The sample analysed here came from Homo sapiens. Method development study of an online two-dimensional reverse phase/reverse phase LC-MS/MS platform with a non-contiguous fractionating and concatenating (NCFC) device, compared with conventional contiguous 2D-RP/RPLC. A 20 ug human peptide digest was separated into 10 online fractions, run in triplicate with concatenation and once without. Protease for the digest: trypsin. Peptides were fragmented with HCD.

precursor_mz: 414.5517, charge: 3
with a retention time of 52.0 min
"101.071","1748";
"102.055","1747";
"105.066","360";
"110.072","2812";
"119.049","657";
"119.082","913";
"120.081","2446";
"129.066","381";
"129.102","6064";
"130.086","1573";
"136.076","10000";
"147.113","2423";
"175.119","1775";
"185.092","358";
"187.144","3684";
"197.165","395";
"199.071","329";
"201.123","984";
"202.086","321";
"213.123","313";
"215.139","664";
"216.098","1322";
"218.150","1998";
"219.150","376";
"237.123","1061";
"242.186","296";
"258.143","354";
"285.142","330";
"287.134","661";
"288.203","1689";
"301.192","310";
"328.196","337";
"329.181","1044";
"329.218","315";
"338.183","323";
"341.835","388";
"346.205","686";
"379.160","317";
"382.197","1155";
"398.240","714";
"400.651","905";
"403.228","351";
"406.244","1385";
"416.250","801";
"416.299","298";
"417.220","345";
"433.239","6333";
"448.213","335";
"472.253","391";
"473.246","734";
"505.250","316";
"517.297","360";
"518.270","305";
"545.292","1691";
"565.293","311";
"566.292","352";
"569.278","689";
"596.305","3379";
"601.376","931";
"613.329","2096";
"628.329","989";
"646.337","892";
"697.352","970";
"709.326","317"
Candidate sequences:
#1 KLSSETYSQAK (0.99)
Mods: none; Chemical formula: C53H88N14O20; Error: +2.7 ppm; Intensity explained: 61%; Protein match: RNA cytosine C(5)-methyltransferase NSUN2 (NSUN2, Q08J23); Protein positions: 640-650; Organism: Homo sapiens; Observed mass: 1240.633 Da; Residues whose order the peaks leave open: K1-L2
Fragment ions:
* 101.071 = immonium Q
* 102.055 = immonium E
* 129.102 = y1-H2O
* 130.086 = y1-NH3
* 136.076 = immonium Y
* 147.113 = y1
* 201.123 = y2-NH3
* 216.098 = int. SQ
* 218.150 = y2
* 242.186 = b2
* 287.134 = int. SQA
* 328.196 = y3-H2O
* 329.181 = y3-NH3
* 329.218 = b3
* 346.205 = y3
* 379.160 = int. YSQ
* 398.240 = b4-H2O
* 416.250 = b4
* 433.239 = y4
* 448.213 = y8-H2O++
* 517.297 = a5
* 545.292 = b5
* 596.305 = y5
* 628.329 = b6-H2O
* 646.337 = b6
* 697.352 = y6